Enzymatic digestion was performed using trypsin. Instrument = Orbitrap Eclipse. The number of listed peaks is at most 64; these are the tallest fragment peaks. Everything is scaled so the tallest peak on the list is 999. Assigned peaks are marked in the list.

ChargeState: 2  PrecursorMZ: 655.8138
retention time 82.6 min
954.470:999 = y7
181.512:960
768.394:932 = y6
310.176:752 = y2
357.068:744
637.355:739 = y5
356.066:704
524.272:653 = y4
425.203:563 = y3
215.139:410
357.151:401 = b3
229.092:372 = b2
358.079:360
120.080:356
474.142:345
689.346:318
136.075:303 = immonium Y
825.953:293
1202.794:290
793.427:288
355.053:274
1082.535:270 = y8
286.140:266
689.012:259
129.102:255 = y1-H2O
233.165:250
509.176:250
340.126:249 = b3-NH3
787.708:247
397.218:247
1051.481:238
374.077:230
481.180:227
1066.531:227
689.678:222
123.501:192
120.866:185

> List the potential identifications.
NNQWMIVDYK 0.99

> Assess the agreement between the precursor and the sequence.
The computed m/z is 655.8135; the error is therefore +0.4 ppm.

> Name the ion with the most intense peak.
Peak m/z 954.470 -> y7: the last 7 residues (WMIVDYK), charge 1+.

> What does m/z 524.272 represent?
m/z 524.272 corresponds to y4, i.e. the last 4 residues (VDYK), charge 1+.

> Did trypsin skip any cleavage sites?
The peptide contains none.